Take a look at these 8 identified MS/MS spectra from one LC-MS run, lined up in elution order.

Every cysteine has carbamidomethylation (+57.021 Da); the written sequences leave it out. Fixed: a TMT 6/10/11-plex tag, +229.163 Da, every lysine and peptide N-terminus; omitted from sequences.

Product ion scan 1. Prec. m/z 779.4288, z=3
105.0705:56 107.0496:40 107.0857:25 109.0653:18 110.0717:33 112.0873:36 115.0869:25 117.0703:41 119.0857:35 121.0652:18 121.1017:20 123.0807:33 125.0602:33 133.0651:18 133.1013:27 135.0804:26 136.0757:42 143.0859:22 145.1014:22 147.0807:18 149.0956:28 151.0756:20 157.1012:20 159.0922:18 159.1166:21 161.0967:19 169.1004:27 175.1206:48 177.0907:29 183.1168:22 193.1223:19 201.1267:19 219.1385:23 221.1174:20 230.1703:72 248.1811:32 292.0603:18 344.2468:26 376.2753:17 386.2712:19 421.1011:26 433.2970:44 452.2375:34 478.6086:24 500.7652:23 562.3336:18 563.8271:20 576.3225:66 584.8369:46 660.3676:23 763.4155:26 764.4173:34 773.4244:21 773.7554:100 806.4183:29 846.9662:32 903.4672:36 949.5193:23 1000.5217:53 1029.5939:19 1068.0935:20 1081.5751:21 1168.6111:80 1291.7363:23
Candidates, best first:
1. REEAPSLRPAPPPISGGGYR | 90%
Assigned peaks: [(175.1206, "y(1)"), (806.4183, "y(8)"), (903.4672, "y(9)"), (452.2375, "y(9)++"), (1000.5217, "y(10)"), (500.7652, "y(10)++"), (1168.6111, "y(12)"), (846.9662, "y(17)++"), (386.2712, "b(1)"), (584.8369, "b(8)++"), (1081.5751, "b(19)++"), (576.3225, "b(8)-NH3++"), (660.3676, "b(10)-NH3++"), (773.4244, "prec-H2O+++"), (773.7554, "prec-NH3+++"), (112.0873, "immonium R-NH3"), (136.0757, "immonium Y"), (230.1703, "cleaved tag")]

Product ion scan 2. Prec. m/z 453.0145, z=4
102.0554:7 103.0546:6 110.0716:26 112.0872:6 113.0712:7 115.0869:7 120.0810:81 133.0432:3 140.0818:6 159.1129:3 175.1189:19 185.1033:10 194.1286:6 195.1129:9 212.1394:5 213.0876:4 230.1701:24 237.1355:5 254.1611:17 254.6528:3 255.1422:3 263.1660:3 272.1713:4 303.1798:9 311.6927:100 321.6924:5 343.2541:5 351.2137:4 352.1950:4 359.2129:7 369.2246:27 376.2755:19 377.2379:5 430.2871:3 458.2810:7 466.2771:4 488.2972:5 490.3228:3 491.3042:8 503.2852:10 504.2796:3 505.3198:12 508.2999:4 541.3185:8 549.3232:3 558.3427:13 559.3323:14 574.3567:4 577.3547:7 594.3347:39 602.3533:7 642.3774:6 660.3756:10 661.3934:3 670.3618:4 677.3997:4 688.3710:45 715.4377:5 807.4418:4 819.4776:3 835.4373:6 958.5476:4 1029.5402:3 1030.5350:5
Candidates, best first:
1. FLSIERPDPRPPR | 99%
Assigned peaks: [(175.1189, "y(1)"), (272.1713, "y(2)"), (369.2246, "y(3)"), (263.1660, "y(4)++"), (311.6927, "y(5)++"), (377.2379, "b(1)"), (490.3228, "b(2)"), (577.3547, "b(3)"), (819.4776, "b(5)"), (488.2972, "b(6)++"), (594.3347, "b(8)++"), (254.1611, "y(2)-H2O"), (255.1422, "y(2)-NH3"), (351.2137, "y(3)-H2O"), (352.1950, "y(3)-NH3"), (508.2999, "y(4)-NH3"), (254.6528, "y(4)-NH3++"), (303.1798, "y(5)-NH3++"), (958.5476, "b(6)-NH3"), (195.1129, "int PP"), (213.0876, "int PD"), (102.0554, "immonium E"), (112.0872, "immonium R-NH3"), (120.0810, "immonium F"), (230.1701, "cleaved tag")]

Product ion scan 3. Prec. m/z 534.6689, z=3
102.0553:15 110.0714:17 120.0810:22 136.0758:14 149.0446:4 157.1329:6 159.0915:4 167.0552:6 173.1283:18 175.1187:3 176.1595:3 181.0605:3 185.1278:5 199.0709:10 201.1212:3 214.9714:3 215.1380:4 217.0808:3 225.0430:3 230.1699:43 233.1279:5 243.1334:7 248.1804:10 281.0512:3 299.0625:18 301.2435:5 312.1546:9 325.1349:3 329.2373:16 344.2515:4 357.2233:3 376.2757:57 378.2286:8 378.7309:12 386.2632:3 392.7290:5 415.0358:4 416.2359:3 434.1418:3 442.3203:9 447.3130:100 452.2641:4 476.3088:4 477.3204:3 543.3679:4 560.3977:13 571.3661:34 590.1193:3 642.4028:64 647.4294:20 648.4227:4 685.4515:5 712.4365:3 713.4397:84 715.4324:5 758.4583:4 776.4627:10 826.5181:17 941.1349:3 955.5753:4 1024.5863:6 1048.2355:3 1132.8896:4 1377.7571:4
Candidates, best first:
1. VLEAALESLAK | 99%
Assigned peaks: [(376.2757, "y(1)"), (447.3130, "y(2)"), (560.3977, "y(3)"), (647.4294, "y(4)"), (329.2373, "b(1)"), (442.3203, "b(2)"), (571.3661, "b(3)"), (642.4028, "b(4)"), (713.4397, "b(5)"), (826.5181, "b(6)"), (955.5753, "b(7)"), (758.4583, "y(5)-H2O"), (1024.5863, "b(8)-H2O"), (301.2435, "a(1)"), (543.3679, "a(3)"), (157.1329, "int AL-CO"), (173.1283, "int SL-CO"), (185.1278, "int AL"), (199.0709, "int ES-H2O"), (201.1212, "int SL"), (215.1380, "int LE-CO"), (217.0808, "int ES"), (243.1334, "int LE"), (102.0553, "immonium E"), (230.1699, "cleaved tag")]

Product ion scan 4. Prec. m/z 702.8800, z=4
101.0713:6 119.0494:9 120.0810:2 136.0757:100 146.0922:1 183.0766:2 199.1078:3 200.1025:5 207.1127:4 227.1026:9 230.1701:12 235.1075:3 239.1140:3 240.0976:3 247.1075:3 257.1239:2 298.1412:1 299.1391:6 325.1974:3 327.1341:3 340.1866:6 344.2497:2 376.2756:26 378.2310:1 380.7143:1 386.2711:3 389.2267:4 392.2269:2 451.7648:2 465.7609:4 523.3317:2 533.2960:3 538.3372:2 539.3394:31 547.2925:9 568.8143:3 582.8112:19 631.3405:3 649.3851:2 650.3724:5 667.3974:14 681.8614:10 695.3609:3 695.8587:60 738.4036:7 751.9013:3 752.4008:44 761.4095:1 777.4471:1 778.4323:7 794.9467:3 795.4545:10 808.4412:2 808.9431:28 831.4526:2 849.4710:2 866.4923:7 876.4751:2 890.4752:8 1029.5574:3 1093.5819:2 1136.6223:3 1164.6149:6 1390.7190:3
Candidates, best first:
1. RHPYFYAPELLYYAQQYK | 99%
Assigned peaks: [(376.2756, "y(1)"), (539.3394, "y(2)"), (667.3974, "y(3)"), (795.4545, "y(4)"), (866.4923, "y(5)"), (1029.5574, "y(6)"), (386.2711, "b(1)"), (523.3317, "b(2)"), (392.2269, "b(4)++"), (465.7609, "b(5)++"), (1093.5819, "b(6)"), (547.2925, "b(6)++"), (1164.6149, "b(7)"), (582.8112, "b(7)++"), (631.3405, "b(8)++"), (1390.7190, "b(9)"), (695.8587, "b(9)++"), (752.4008, "b(10)++"), (808.9431, "b(11)++"), (890.4752, "b(12)++"), (649.3851, "y(3)-H2O"), (650.3724, "y(3)-NH3"), (777.4471, "y(4)-H2O"), (778.4323, "y(4)-NH3"), (849.4710, "y(5)-NH3"), (1136.6223, "a(7)"), (199.1078, "int PE-CO"), (200.1025, "int AQ"), (207.1127, "int YA-CO"), (227.1026, "int PE"), (235.1075, "int YA"), (257.1239, "int QQ"), (298.1412, "int APE"), (299.1391, "int YY-CO"), (327.1341, "int YY"), (340.1866, "int PEL"), (101.0713, "immonium Q"), (120.0810, "immonium F"), (136.0757, "immonium Y"), (230.1701, "cleaved tag")]

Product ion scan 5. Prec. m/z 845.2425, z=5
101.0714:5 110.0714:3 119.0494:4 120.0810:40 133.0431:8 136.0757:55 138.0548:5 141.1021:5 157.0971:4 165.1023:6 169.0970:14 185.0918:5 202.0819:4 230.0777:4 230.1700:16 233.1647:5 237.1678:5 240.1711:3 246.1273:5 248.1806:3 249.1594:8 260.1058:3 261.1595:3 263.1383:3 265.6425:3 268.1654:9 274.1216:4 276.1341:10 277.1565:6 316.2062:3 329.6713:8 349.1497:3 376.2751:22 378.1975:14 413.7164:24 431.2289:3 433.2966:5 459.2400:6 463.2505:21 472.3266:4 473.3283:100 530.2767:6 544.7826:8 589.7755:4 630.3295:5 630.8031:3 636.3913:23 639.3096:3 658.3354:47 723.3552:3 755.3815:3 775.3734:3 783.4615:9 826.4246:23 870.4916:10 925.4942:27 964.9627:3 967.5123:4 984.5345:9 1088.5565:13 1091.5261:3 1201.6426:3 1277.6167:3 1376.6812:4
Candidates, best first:
1. NDAQPAVYLFQPSPDQLHTGSASVVCLLNSFYPK | 90%
Assigned peaks: [(376.2751, "y(1)"), (473.3283, "y(2)"), (237.1678, "y(2)++"), (636.3913, "y(3)"), (783.4615, "y(4)"), (870.4916, "y(5)"), (984.5345, "y(6)"), (459.2400, "b(2)"), (530.2767, "b(3)"), (658.3354, "b(4)"), (755.3815, "b(5)"), (826.4246, "b(6)"), (925.4942, "b(7)"), (1088.5565, "b(8)"), (1201.6426, "b(9)"), (967.5123, "y(6)-NH3"), (141.1021, "int PA-CO"), (157.0971, "int PS-CO"), (169.0970, "int PA"), (185.0918, "int PS"), (202.0819, "int NS"), (233.1647, "int LF-CO"), (246.1273, "int CL-CO"), (249.1594, "int YL-CO"), (260.1058, "int VC"), (261.1595, "int LF"), (263.1383, "int VY"), (268.1654, "int PAV"), (274.1216, "int CL"), (276.1341, "int FQ"), (277.1565, "int YL"), (349.1497, "int NSF"), (431.2289, "int PAVY"), (101.0714, "immonium Q"), (110.0714, "immonium H"), (120.0810, "immonium F"), (133.0431, "immonium C(cam)"), (136.0757, "immonium Y"), (230.1700, "cleaved tag")]

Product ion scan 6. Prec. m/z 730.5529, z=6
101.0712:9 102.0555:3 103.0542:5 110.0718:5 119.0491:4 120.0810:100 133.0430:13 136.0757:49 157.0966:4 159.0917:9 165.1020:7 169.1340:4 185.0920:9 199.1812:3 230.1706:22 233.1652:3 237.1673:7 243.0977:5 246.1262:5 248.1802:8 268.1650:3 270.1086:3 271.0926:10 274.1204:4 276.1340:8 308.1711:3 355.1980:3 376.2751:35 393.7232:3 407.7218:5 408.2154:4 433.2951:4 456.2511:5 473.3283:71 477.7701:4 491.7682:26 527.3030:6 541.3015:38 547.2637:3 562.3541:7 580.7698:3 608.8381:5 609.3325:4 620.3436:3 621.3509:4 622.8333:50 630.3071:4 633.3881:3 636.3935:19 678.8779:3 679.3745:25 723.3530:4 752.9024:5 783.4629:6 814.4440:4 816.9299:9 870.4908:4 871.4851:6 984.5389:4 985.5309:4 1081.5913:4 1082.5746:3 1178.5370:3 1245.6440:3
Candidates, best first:
1. RNDAQPAVYLFQPSPDQLHTGSASVVCLLNSFYPK | 90%
Assigned peaks: [(376.2751, "y(1)"), (473.3283, "y(2)"), (237.1673, "y(2)++"), (636.3935, "y(3)"), (783.4629, "y(4)"), (870.4908, "y(5)"), (984.5389, "y(6)"), (308.1711, "b(3)++"), (814.4440, "b(5)"), (407.7218, "b(5)++"), (456.2511, "b(6)++"), (491.7682, "b(7)++"), (1081.5913, "b(8)"), (541.3015, "b(8)++"), (622.8333, "b(9)++"), (679.3745, "b(10)++"), (752.9024, "b(11)++"), (816.9299, "b(12)++"), (1245.6440, "b(20)-H2O++"), (157.0966, "int PS-CO"), (185.0920, "int PS"), (246.1262, "int CL-CO"), (268.1650, "int PAV"), (274.1204, "int CL"), (276.1340, "int FQ"), (101.0712, "immonium Q"), (110.0718, "immonium H"), (120.0810, "immonium F"), (133.0430, "immonium C(cam)"), (136.0757, "immonium Y"), (230.1706, "cleaved tag")]

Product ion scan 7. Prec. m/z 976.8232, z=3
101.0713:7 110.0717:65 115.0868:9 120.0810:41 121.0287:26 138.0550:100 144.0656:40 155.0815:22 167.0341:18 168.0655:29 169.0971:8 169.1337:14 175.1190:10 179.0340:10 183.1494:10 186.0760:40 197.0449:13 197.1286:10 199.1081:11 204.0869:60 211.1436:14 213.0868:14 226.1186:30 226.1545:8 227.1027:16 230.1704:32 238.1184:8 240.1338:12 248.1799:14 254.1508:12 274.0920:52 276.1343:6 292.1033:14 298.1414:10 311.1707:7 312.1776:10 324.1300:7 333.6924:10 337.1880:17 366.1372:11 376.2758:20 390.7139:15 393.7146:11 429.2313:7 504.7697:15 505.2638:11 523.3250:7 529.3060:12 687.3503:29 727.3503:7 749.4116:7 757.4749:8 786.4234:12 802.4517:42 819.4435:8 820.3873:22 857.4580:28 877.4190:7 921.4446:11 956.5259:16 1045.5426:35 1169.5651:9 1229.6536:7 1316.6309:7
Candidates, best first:
1. EFNAETFTFHADLCTLPEAEK | 90%
Assigned peaks: [(376.2758, "y(1)"), (802.4517, "y(5)"), (921.4446, "b(6)"), (1169.5651, "b(8)"), (1316.6309, "b(9)"), (727.3503, "b(10)++"), (820.3873, "b(12)++"), (110.0717, "immonium H"), (120.0810, "immonium F"), (230.1704, "cleaved tag")]

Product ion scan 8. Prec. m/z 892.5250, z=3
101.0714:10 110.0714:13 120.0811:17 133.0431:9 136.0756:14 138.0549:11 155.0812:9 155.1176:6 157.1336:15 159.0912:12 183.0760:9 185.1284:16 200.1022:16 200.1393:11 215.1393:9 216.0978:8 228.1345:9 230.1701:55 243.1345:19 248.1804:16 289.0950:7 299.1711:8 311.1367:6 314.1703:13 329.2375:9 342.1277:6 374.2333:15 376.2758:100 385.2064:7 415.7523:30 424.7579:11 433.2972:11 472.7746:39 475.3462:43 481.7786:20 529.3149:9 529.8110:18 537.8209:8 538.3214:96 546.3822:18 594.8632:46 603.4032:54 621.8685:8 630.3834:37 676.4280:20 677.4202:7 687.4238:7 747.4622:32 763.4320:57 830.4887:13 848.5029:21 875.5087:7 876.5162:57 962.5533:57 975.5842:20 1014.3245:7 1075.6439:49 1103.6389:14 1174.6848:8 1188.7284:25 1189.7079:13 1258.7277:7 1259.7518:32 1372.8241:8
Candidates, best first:
1. VFSLATNLIAIEAQVLCGAVK | 99%
Assigned peaks: [(376.2758, "y(1)"), (475.3462, "y(2)"), (546.3822, "y(3)"), (603.4032, "y(4)"), (763.4320, "y(5)"), (876.5162, "y(6)"), (975.5842, "y(7)"), (1103.6389, "y(8)"), (1174.6848, "y(9)"), (329.2375, "b(1)"), (676.4280, "b(4)"), (747.4622, "b(5)"), (848.5029, "b(6)"), (962.5533, "b(7)"), (1075.6439, "b(8)"), (1188.7284, "b(9)"), (1259.7518, "b(10)"), (1372.8241, "b(11)"), (830.4887, "b(6)-H2O"), (157.1336, "int LA-CO"), (185.1284, "int LA"), (200.1022, "int AQ"), (200.1393, "int NL-CO"), (215.1393, "int IE-CO"), (216.0978, "int TN"), (228.1345, "int NL"), (243.1345, "int IE"), (289.0950, "int CGA"), (299.1711, "int AQV"), (314.1703, "int AIE"), (385.2064, "int AIEA"), (101.0714, "immonium Q"), (120.0811, "immonium F"), (133.0431, "immonium C(cam)"), (230.1701, "cleaved tag")]

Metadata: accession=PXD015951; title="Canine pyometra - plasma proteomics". Biological source: Canis lupus familiaris. Lithium-heparin plasma; BCA, reduction (DTT), alkylation (IAA), acetone precipitation, trypsin digestion; TMT sixplex labelling with pooled internal standard at 126; nanoLC C18 50 cm, 120 min gradient; Q Exactive Plus DDA Top8 positive mode, HCD. Experimental condition: material: blood plasma. Enzymatic digestion was performed using trypsin. Acquisition instrument: Q Exactive Plus.